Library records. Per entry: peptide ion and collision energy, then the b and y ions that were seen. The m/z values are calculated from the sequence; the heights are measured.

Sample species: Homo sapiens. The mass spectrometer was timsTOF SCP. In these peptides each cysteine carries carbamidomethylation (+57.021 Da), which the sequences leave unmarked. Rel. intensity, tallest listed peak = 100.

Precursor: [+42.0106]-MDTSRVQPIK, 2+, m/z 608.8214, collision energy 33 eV
```text
260.197   4% (y2+)
289.085   11% (b2+)
357.250   22% (y3+)
390.133   9% (b3+)
477.165   2% (b4+)
485.308   5% (y4+)
584.377   8% (y5+)
633.266   24% (b5+)
732.334   30% (b6+)
740.478   4% (y6+)
827.510   5% (y7+)
860.393   100% (b7+)
928.557   4% (y8+)
957.446   1% (b8+)
1043.584   6% (y9+)
1070.530   13% (b9+)
```

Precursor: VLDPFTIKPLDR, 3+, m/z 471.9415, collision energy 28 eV
```text
314.692   64% (y5++)
328.187   29% (b3+)
403.230   57% (y3+)
500.283   100% (y4+)
543.819   83% (y9++)
601.332   42% (y10++)
628.378   32% (y5+)
657.874   37% (y11++)
741.462   24% (y6+)
842.509   13% (y7+)
989.578   22% (y8+)
1086.631   14% (y9+)
```

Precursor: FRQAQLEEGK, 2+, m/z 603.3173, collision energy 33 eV
```text
147.113   86% (y1+)
304.177   50% (b2+)
333.177   78% (y3+)
462.219   46% (y4+)
503.272   41% (b4+)
631.331   100% (b5+)
744.415   48% (b6+)
774.399   55% (y7+)
873.458   26% (b7+)
1002.500   82% (b8+)
1059.522   51% (b9+)
```

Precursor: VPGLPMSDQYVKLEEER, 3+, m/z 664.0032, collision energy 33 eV
```text
254.150   76% (b3+)
304.162   77% (y2+)
367.234   71% (b4+)
433.204   75% (y3+)
533.282   78% (y8++)
562.247   40% (y4+)
675.331   43% (y5+)
698.341   44% (y11++)
797.386   97% (b8+)
803.426   29% (y6+)
812.388   100% (y13++)
868.930   75% (y14++)
897.441   33% (y15++)
902.494   54% (y7+)
925.445   48% (b9+)
945.967   86% (y16++)
1065.557   40% (y8+)
```

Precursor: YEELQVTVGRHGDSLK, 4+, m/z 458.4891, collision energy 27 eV
```text
293.113   46% (b2+)
347.229   46% (y3+)
422.156   31% (b3+)
435.233   54% (y8++)
462.256   30% (y4+)
484.767   56% (y9++)
519.277   43% (y5+)
535.240   23% (b4+)
535.291   100% (y10++)
584.825   11% (y11++)
656.336   46% (y6+)
663.298   25% (b5+)
705.397   49% (y13++)
869.459   39% (y8+)
```

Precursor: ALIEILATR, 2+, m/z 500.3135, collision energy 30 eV
```text
276.167   21% (y2+)
298.213   15% (b3+)
347.204   36% (y3+)
427.255   36% (b4+)
460.288   74% (y4+)
540.339   34% (b5+)
573.372   66% (y5+)
653.423   22% (b6+)
702.414   100% (y6+)
815.499   60% (y7+)
```

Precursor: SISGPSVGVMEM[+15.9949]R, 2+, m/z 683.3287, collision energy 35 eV
```text
201.123   58% (b2+)
288.155   51% (b3+)
345.177   62% (b4+)
529.262   73% (b6+)
582.237   49% (y4+)
628.330   6% (b7+)
681.306   42% (y5+)
685.352   53% (b8+)
738.327   100% (y6+)
784.420   54% (b9+)
837.396   62% (y7+)
924.428   27% (y8+)
1021.481   36% (y9+)
1078.502   39% (y10+)
1165.534   31% (y11+)
```

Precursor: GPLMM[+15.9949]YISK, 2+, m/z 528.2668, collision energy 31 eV
```text
234.145   62% (y2+)
347.229   60% (y3+)
399.206   45% (b4+)
510.292   52% (y4+)
546.241   51% (b5+)
657.328   100% (y5+)
709.305   50% (b6+)
788.368   39% (y6+)
901.452   55% (y7+)
998.505   21% (y8+)
```

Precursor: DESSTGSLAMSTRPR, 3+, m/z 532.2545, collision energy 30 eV
```text
245.077   66% (b2+)
374.200   75% (y6++)
409.719   80% (y7++)
419.141   69% (b4+)
428.273   44% (y3+)
466.261   46% (y8++)
509.777   60% (y9++)
529.320   30% (y4+)
538.287   49% (y10++)
588.811   48% (y11++)
616.353   63% (y5+)
632.327   100% (y12++)
675.843   69% (y13++)
747.393   34% (y6+)
818.430   38% (y7+)
```

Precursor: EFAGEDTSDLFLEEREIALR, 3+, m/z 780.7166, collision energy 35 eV
```text
277.118   41% (b2+)
348.155   54% (b3+)
564.822   52% (y9++)
649.246   76% (b6+)
694.898   77% (y11++)
752.412   100% (y12++)
795.928   53% (y13++)
837.326   47% (b8+)
846.452   58% (y14++)
886.510   20% (y7+)
903.965   89% (y15++)
968.487   70% (y16++)
996.997   77% (y17++)
1032.516   59% (y18++)
```